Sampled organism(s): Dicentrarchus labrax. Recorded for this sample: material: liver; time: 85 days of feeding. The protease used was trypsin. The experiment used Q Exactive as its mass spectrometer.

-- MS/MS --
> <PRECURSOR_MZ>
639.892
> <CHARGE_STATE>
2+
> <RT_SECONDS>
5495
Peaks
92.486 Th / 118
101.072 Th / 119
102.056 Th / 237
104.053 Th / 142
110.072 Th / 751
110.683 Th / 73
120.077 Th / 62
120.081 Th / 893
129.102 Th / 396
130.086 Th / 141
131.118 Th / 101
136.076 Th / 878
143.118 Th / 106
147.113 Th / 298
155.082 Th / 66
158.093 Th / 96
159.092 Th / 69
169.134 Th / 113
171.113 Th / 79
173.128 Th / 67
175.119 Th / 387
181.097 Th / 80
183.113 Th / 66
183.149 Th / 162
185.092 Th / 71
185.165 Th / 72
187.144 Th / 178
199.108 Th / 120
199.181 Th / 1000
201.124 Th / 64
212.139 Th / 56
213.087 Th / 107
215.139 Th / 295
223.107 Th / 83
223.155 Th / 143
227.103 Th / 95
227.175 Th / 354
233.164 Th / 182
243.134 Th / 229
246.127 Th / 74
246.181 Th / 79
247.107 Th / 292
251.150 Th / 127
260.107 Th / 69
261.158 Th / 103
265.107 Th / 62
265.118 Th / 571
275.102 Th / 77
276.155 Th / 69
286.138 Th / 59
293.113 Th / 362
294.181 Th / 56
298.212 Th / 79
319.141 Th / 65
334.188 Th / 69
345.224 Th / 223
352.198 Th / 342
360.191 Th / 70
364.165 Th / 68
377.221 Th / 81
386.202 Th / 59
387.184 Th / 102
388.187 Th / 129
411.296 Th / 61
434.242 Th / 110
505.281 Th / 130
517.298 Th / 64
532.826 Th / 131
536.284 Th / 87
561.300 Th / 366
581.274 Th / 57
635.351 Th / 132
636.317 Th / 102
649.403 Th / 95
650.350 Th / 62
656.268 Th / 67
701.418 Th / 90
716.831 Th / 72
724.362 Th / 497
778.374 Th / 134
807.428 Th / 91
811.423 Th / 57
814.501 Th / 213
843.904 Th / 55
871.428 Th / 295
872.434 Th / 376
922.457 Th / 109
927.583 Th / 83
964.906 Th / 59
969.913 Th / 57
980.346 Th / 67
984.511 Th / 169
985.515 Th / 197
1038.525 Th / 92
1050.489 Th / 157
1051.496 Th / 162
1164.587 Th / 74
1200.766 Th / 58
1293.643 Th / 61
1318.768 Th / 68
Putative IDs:
#1 TLHILALIQEK - high
PTMs: none
Explained intensity: 22%
Bonds covered: 8 of 10
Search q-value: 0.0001
Protein: Squalene synthase (fdft1, A0A8C4F7X0)
Residues: 359-369
Marked peaks:
147.113	y1
276.155	y2
517.298	y4
701.418	y6
814.501	y7
927.583	y8
532.826	y9 2+
215.139	b2
352.198	b3
649.403	b6
129.102	y1-H2O
130.086	y1-NH3
386.202	y3-H2O
387.184	y3-NH3
334.188	b3-H2O
187.144	a2
101.072	immonium Q
102.056	immonium E
110.072	immonium H